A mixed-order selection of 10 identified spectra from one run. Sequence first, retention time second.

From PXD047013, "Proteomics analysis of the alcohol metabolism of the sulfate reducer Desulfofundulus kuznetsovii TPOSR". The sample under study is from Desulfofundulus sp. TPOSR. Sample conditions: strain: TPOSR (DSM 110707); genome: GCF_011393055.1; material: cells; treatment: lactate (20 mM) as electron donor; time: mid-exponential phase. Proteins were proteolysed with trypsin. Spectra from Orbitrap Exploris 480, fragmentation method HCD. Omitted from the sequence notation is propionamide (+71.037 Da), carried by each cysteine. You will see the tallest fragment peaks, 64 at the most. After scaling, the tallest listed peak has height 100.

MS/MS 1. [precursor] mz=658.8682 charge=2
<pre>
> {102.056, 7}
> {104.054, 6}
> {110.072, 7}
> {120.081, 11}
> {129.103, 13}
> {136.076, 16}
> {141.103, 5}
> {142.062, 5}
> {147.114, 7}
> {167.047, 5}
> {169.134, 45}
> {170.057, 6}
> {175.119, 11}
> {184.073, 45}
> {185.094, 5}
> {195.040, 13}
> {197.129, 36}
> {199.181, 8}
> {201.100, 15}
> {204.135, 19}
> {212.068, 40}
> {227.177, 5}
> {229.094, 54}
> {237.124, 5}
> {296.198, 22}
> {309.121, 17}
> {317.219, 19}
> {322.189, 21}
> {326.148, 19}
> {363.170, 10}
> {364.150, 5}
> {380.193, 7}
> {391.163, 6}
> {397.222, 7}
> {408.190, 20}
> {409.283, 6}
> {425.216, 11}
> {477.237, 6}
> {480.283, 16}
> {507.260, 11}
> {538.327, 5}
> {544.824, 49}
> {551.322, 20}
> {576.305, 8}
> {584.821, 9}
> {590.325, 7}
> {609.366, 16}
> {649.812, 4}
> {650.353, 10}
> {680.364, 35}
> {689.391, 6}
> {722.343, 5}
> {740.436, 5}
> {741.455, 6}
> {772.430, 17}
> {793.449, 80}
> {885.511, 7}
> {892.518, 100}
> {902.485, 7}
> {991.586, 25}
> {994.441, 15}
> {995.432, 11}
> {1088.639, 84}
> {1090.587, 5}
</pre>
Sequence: NNPVVLEAYLGK
Conf.: confident, 99%
Fragment ions:
y8: 892.518
y10: 1088.639
y7: 793.449
b2: 229.094
y10++: 544.824
int. PV-CO: 169.134
b2-NH3: 212.068
int. PV: 197.129
y6: 680.364
y9: 991.586
int. PVV: 296.198
y5: 551.322
b4-NH3: 408.190
y3: 317.219
y2: 204.135
b3: 326.148
b3-NH3: 309.121
Imm-Y: 136.076
int. PVVLEA: 609.366
y4: 480.283
a2: 201.100
y1-H2O: 129.103
b5-NH3: 507.260
b4: 425.216
prec-NH3++: 650.353
y1: 147.114
Imm-E: 102.056
a4: 397.222
int. LEAY: 477.237
int. PVVL: 409.283
int. EAY: 364.150
int. PVVLE: 538.327
tR = 32.4 min

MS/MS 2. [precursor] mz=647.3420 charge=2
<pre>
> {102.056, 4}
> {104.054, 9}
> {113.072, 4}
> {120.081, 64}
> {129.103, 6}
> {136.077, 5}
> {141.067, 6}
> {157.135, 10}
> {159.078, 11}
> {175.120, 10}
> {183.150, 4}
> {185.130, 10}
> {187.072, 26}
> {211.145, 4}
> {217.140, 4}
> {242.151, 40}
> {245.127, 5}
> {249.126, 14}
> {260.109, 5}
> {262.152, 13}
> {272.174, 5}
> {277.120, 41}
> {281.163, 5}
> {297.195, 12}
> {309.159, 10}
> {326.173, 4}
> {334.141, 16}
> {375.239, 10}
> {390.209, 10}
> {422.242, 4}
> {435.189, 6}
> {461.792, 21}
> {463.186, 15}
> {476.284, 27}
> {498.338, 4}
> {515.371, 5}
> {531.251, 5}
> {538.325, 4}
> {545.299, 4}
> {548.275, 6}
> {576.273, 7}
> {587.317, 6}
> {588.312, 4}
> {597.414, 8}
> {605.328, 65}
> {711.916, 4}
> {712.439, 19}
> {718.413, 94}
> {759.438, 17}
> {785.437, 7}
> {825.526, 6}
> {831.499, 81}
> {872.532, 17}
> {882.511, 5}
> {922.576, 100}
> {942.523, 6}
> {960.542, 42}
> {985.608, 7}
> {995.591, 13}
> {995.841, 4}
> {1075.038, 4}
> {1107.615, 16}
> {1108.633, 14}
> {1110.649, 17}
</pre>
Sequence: GEFELLETLSR
Conf.: confident, 99%
Fragment ions:
y6: 718.413
y7: 831.499
y5: 605.328
Imm-F: 120.081
y8: 960.542
int. EF: 277.120
y4: 476.284
b2: 187.072
y9: 1107.615
b3: 334.141
b4: 463.186
int. EF-CO: 249.126
y2: 262.152
a2: 159.078
y1: 175.120
y3: 375.239
b5: 576.273
y5-H2O: 587.317
y8-H2O: 942.523
a4: 435.189
a5: 548.275
y2-NH3: 245.127
Imm-E: 102.056
y9-H2O++: 545.299
tR = 41.1 min

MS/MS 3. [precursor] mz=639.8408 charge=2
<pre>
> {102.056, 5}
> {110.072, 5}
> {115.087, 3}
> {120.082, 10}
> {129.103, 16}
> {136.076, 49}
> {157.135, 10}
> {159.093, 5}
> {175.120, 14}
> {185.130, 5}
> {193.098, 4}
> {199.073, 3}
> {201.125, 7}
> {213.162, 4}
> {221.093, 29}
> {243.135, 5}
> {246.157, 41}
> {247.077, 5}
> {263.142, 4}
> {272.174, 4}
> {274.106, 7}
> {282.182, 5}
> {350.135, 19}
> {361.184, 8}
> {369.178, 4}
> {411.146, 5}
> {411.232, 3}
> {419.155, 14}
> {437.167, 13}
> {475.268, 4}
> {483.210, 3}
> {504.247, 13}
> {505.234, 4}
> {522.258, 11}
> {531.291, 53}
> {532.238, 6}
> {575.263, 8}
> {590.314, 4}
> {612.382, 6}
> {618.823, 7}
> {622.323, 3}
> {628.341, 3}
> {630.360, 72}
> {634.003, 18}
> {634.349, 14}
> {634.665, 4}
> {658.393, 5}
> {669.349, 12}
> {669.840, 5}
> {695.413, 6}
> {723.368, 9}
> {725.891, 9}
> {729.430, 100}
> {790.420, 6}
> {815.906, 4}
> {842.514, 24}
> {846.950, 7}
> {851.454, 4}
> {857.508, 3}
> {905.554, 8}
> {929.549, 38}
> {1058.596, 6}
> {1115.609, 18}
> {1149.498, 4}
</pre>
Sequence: YGESIVVGIDAR
Conf.: confident, 99%
Fragment ions:
y7: 729.430
y6: 630.360
y5: 531.291
Imm-Y: 136.076
y2: 246.157
y9: 929.549
b2: 221.093
y8: 842.514
b3: 350.135
y11: 1115.609
y1: 175.120
b4-H2O: 419.155
b4: 437.167
y3: 361.184
int. SI: 201.125
int. GES: 274.106
b5-H2O: 532.238
y10: 1058.596
Imm-E: 102.056
a2: 193.098
int. IV: 213.162
tR = 28.5 min

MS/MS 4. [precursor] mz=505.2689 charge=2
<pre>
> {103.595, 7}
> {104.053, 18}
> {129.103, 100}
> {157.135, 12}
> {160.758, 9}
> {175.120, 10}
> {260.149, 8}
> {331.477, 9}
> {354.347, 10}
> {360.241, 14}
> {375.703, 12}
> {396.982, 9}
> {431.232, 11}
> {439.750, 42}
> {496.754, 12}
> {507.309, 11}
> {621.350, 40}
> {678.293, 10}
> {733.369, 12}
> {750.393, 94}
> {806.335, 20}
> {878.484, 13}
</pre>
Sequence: MKENFKGR
Conf.: confident, 99%
Fragment ions:
y6: 750.393
y7++: 439.750
y5: 621.350
Imm-M: 104.053
y3: 360.241
y7: 878.484
prec-NH3++: 496.754
y6++: 375.703
y6-NH3: 733.369
y4: 507.309
y7-NH3++: 431.232
y1: 175.120
b2: 260.149
tR = 8.6 min

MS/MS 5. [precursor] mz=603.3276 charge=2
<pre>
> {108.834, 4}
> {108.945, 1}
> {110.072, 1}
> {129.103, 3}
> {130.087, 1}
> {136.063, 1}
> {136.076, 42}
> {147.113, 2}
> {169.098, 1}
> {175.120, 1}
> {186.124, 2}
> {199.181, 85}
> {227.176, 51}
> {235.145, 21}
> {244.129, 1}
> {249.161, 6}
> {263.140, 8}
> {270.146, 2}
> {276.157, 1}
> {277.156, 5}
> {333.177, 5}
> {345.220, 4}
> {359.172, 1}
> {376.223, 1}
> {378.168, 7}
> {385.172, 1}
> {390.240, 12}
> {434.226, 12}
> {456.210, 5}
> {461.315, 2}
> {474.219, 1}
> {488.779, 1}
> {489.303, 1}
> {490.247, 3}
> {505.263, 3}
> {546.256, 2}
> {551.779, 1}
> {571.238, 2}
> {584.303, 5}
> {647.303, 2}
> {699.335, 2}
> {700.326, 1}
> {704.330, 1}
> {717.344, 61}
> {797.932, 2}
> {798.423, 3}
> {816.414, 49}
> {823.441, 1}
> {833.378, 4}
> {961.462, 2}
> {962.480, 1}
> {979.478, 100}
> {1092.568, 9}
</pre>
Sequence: LLYVDPATGEK
Conf.: confident, 99%
Fragment ions:
y9: 979.478
a2: 199.181
y7: 717.344
b2: 227.176
y8: 816.414
Imm-Y: 136.076
int. YV-CO: 235.145
b3: 390.240
y4: 434.226
y10: 1092.568
int. YV: 263.140
int. YVD: 378.168
int. LY-CO: 249.161
int. LY: 277.156
y3: 333.177
y6-H2O: 584.303
int. PATGE: 456.210
y9++: 490.247
y1-H2O: 129.103
y5: 505.263
y7-H2O: 699.335
y9-H2O: 961.462
int. PAT: 270.146
y1: 147.113
int. LYV: 376.223
y7-NH3: 700.326
y1-NH3: 130.087
y7++: 359.172
int. PA: 169.098
int. DPAT: 385.172
y5-H2O++: 244.129
y2: 276.157
tR = 24.5 min

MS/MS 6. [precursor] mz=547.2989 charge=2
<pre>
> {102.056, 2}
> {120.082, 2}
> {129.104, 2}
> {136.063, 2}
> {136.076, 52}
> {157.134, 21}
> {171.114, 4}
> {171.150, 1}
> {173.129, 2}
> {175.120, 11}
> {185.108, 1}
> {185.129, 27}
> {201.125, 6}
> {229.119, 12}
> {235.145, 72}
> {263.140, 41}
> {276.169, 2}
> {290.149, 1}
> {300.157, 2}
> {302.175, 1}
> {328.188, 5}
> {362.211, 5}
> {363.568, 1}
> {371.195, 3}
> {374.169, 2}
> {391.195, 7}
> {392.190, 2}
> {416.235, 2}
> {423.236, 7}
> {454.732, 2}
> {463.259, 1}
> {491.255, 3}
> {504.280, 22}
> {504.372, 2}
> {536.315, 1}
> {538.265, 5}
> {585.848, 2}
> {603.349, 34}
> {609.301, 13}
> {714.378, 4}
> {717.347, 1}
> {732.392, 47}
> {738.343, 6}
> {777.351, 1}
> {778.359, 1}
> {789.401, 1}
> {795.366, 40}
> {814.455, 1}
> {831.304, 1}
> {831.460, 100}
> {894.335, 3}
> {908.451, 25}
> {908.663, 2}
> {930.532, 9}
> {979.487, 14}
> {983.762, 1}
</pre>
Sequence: YVVEVLTDR
Conf.: confident, 99%
Fragment ions:
y7: 831.460
a2: 235.145
Imm-Y: 136.076
y6: 732.392
b2: 263.140
y5: 603.349
y4: 504.280
int. VE: 229.119
y1: 175.120
y8: 930.532
y3: 391.195
int. VE-CO: 201.125
b3: 362.211
int. VVE: 328.188
y6-H2O: 714.378
b4: 491.255
y3-NH3: 374.169
y7++: 416.235
Imm-E: 102.056
a4: 463.259
y2: 290.149
y5++: 302.175
Further peaks fit a co-eluting peptide: IALGEADFTR [z=2] - b2 185.129, y2 276.169, y3 423.236, y4 538.265, y5 609.301, y6 738.343, y7 795.366, y8 908.451, y9 979.487
tR = 27.0 min

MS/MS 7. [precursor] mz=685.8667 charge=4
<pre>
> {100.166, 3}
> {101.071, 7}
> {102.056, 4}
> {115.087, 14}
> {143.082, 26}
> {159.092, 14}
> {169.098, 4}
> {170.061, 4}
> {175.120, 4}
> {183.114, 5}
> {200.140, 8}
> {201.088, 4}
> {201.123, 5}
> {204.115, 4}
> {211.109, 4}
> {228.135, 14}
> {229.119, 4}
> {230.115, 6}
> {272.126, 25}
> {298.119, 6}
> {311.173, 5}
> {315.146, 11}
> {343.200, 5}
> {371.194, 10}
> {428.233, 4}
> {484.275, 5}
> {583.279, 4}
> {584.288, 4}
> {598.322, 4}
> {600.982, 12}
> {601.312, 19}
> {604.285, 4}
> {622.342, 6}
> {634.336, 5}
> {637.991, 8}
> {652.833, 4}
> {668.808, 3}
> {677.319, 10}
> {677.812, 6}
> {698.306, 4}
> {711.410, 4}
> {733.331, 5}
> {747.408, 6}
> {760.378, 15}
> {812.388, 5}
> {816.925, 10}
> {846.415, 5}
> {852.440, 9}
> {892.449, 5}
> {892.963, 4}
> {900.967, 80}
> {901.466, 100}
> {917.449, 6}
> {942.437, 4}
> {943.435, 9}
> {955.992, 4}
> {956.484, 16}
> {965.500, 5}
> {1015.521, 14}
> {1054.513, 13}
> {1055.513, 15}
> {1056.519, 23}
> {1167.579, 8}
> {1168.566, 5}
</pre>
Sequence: AAEVLNLTQPAISQHIHALEEHYR
Conf.: confident, 99%
Fragment ions:
y15++ 13C: 901.466
y15++: 900.967
b2: 143.082
b3: 272.126
y15+++ 13C: 601.312
y16-NH3++: 956.484
y8 13C: 1055.513
y12++: 760.378
a2: 115.087
y17++: 1015.521
int. LN: 228.135
y8: 1054.513
y15+++: 600.982
y13++: 816.925
b4: 371.194
y14++: 852.440
int. LN-CO: 200.140
Imm-Q: 101.071
y7: 917.449
int. TQ: 230.115
y15-NH3++: 892.449
int. IS: 201.123
int. PAISQH: 634.336
b5: 484.275
a4: 343.200
y6: 846.415
int. IS-H2O: 183.114
y5: 733.331
b6: 598.322
int. PA: 169.098
b7: 711.410
Imm-E: 102.056
y16-H2O++: 955.992
y10++: 652.833
y4: 604.285
int. AE: 201.088
int. EV-H2O: 211.109
y1: 175.120
int. EV: 229.119
tR = 33.8 min

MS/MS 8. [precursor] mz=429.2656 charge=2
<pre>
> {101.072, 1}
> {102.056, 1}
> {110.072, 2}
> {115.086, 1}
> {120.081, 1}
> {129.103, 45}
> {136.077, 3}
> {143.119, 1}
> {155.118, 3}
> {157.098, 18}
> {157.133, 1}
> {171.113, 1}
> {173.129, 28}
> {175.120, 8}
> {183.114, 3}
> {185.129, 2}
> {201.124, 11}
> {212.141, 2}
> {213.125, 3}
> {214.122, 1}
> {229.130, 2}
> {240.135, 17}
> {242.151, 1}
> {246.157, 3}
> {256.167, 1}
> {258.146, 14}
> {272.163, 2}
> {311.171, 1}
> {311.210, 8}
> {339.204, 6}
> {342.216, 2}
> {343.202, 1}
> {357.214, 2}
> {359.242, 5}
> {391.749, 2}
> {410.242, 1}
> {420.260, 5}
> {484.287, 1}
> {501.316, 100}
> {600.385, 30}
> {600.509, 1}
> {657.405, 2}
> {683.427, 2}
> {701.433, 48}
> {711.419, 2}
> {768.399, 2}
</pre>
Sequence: GVTVAALAR
Conf.: confident, 99%
Fragment ions:
y5: 501.316
y7: 701.433
a2: 129.103
y6: 600.385
int. VT-CO: 173.129
b2: 157.098
b3-H2O: 240.135
b3: 258.146
int. VT: 201.124
y1: 175.120
b4-H2O: 339.204
y3: 359.242
prec-H2O++: 420.260
y2: 246.157
int. VT-H2O: 183.114
y3-NH3: 342.216
y2-NH3: 229.130
y8-H2O++: 391.749
int. AL: 185.129
int. TVA: 272.163
y7-H2O: 683.427
b4: 357.214
int. VA-CO: 143.119
y5-NH3: 484.287
int. AAL: 256.167
b5-H2O: 410.242
int. VAA: 242.151
int. AL-CO: 157.133
int. VA: 171.113
tR = 21.1 min

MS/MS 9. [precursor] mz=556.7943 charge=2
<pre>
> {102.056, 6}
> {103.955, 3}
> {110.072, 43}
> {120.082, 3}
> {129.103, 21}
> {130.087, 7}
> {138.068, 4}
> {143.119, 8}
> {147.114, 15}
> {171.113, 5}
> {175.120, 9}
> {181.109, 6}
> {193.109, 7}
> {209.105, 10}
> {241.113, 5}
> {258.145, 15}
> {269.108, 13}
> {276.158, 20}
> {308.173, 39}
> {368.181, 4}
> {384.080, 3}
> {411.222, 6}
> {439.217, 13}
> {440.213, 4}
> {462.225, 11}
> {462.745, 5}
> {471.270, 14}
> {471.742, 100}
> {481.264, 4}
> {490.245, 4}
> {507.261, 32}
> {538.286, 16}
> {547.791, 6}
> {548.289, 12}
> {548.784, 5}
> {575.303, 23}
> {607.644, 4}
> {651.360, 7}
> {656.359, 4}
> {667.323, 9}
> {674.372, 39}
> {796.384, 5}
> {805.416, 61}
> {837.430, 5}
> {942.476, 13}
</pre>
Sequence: VAHMVLGEEK
Conf.: confident, 99%
Fragment ions:
y8++: 471.742
y7: 805.416
Imm-H: 110.072
b3: 308.173
y6: 674.372
y9++: 507.261
y5: 575.303
y1-H2O: 129.103
y2: 276.158
b5: 538.286
y2-H2O: 258.145
y1: 147.114
y8: 942.476
int. HM: 269.108
b4: 439.217
prec-NH3++: 548.289
y4: 462.225
int. AH: 209.105
a2: 143.119
y1-NH3: 130.087
b6: 651.360
prec-H2O++: 547.791
int. AH-CO: 181.109
Imm-E: 102.056
a4: 411.222
int. HM-CO: 241.113
b8: 837.430
b2: 171.113
y6-H2O: 656.359
int. HMVL: 481.264
tR = 15.2 min

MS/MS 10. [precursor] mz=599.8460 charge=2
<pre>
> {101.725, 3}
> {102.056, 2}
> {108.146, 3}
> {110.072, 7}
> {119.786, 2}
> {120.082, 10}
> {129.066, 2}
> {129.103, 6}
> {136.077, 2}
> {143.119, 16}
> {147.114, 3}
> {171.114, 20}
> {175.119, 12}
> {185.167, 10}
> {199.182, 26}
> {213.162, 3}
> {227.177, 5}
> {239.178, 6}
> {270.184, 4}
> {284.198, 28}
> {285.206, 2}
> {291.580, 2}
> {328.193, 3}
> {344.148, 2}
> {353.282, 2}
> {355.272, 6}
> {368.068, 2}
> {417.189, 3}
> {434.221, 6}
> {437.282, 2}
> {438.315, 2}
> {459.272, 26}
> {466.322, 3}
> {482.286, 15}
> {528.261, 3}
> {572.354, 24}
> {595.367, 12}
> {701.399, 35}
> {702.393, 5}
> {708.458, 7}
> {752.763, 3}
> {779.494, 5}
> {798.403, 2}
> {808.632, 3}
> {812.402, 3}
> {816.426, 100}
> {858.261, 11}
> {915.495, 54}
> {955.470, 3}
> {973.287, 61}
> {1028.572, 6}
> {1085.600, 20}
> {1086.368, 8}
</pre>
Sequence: LGLVDELGNLR
Conf.: confident, 99%
Fragment ions:
y7: 816.426
y8: 915.495
y6: 701.399
b3: 284.198
y4: 459.272
y5: 572.354
b2: 171.114
y10: 1085.600
a2: 143.119
y1: 175.119
int. LV-CO: 185.167
y9: 1028.572
int. GLV: 270.184
int. LV: 213.162
Imm-E: 102.056
int. VDE: 344.148
tR = 36.7 min